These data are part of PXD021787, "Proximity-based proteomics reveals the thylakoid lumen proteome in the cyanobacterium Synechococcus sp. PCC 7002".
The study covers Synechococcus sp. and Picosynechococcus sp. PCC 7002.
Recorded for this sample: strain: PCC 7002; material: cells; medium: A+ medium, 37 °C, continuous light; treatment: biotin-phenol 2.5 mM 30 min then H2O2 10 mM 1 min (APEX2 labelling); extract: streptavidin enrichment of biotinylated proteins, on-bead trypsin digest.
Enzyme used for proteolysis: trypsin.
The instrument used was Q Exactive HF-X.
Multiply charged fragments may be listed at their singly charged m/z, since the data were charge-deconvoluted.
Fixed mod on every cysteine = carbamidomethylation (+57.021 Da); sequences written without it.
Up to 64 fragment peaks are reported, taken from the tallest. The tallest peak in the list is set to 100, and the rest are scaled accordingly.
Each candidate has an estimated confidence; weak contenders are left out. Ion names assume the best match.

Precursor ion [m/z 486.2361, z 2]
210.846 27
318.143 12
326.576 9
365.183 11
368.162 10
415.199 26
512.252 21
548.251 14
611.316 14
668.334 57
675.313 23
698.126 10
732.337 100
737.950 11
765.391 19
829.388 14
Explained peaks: y4 = 512.25 | y5 +Y = 675.31 | y6 +G = 732.34 | y7 +P = 829.39 | y7^2 = 415.20 | int. PGY = 318.14
Best hit: AAPGYYMAK
Confidence: 60%
Close rivals: AAPGYFM[Oxidation]AK, 30%
The fragments do not clearly separate these candidates.
Neutral mass: 970.458 Da